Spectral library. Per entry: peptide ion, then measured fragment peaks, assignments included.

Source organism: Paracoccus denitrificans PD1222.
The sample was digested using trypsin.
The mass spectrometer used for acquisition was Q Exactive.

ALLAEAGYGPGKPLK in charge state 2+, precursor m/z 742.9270
• 129.1025:17 "y1-H2O"
• 136.0759:32 "imm. Y"
• 147.1129:19 "y1"
• 157.1337:47 "a2"
• 175.1191:12
• 185.1286:100 "b2"
• 201.0870:11 "int. AE"
• 211.1443:9 "int. PL"
• 253.1912:12
• 272.1245:13 "int. AEA"
• 279.0979:14
• 283.1766:33 "int. PGK"
• 298.2127:62 "b3"
• 314.1708:14 "int. LAE"
• 340.1980:23 "int. GPGK"
• 357.2500:49 "y3"
• 369.2498:18 "b4"
• 385.2089:17 "int. LAEA"
• 393.1400:16
• 401.2151:29
• 402.2123:9
• 498.2941:9 "b5"
• 529.3103:10
• 594.3265:12 "y12^2+"
• 603.3237:9
• 639.4194:21 "y6"
• 650.8672:16 "y13^2+"
• 696.4406:40 "y7"
• 715.4095:12
• 716.4125:13
• 859.5056:15 "y8"
• 862.4798:10
• 863.4830:16
• 916.5253:49 "y9"
• 977.5048:13
• 978.5092:25
• 987.5626:50 "y10"
• 1116.6044:35 "y11"
• 1187.6429:40 "y12"
• 1300.7256:13 "y13"
Probability correct: 0.99

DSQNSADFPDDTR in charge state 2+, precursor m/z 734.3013
• 101.0715:65 "imm. Q"
• 108.5788:6
• 166.9467:6
• 175.1187:28 "y1"
• 185.0560:12 "b2-H2O"
• 202.0823:13 "int. NS"
• 203.0663:12 "b2"
• 243.1091:10 "int. QN"
• 276.1663:97 "y2"
• 300.1567:13
• 313.1138:29 "b3-H2O"
• 391.1941:11 "y3"
• 482.1467:8
• 499.1799:9
• 506.2188:8 "y4"
• 603.2746:100 "y5"
• 613.7891:8
• 670.3583:63
• 750.3423:81 "y6"
• 865.3671:56 "y7"
• 936.3915:31 "y8"
• 985.4284:13
• 1023.4355:30 "y9"
• 1056.4612:12
• 1120.4592:12 "y10-NH3"
• 1137.4858:40 "y10"
Probability correct: 0.99

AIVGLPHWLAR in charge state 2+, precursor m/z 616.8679
• 86.0972:92 "imm. L/I"
• 101.0717:10
• 104.0535:22
• 120.0813:14
• 129.0661:12
• 129.1025:8
• 155.0815:9
• 157.1338:63 "a2"
• 172.1160:15
• 175.1192:29 "y1"
• 185.1287:55 "b2"
• 200.1031:21
• 201.1240:8
• 207.1115:8
• 217.1372:58
• 218.1521:13
• 228.1347:11
• 242.1500:8
• 245.1317:10
• 270.1809:11 "int. IVG"
• 298.1761:9
• 313.2236:12 "a4"
• 341.2188:37 "b4"
• 341.6928:10 "y5^2+"
• 360.1588:21
• 388.2558:14
• 390.2197:36 "y6^2+"
• 437.2163:11
• 487.3245:13
• 524.8079:15 "y9^2+"
• 536.2806:10
• 545.3205:11 "y4"
• 673.3434:12
• 714.4521:16
• 760.3740:21
• 779.4316:100 "y6"
• 873.4619:9
• 949.5385:38 "y8"
• 988.4846:33
• 1048.6060:27 "y9"
Probability correct: 0.99

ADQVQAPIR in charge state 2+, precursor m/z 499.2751
• 70.0661:31 "imm. P"
• 72.0817:14 "imm. V"
• 84.0451:21 "imm. Q-NH3"
• 86.0972:72 "imm. L/I"
• 101.0715:83 "imm. Q"
• 102.0555:9
• 110.0719:14
• 115.0869:10
• 120.0812:13
• 129.1029:10
• 136.0759:19
• 141.0659:14
• 159.0766:22 "a2"
• 161.0715:10
• 175.1191:100 "y1"
• 187.0714:33 "b2"
• 204.0975:9
• 223.1079:10
• 226.1188:55
• 228.1342:10 "int. QV"
• 244.0926:17 "int. DQ"
• 246.1568:22
• 257.1609:9
• 274.1881:12
• 315.1302:41 "b3"
• 325.1875:25
• 339.1669:11
• 368.2313:10 "y3-NH3"
• 385.2575:28 "y3"
• 397.2388:11
• 439.2661:11 "y4-NH3"
• 456.2938:45 "y4"
• 465.2472:12
• 481.2896:12
• 482.2728:68
• 567.3303:10 "y5-NH3"
• 584.3522:84 "y5"
• 683.4203:41 "y6"
• 692.8470:26
• 811.4789:12 "y7"
Probability correct: 0.99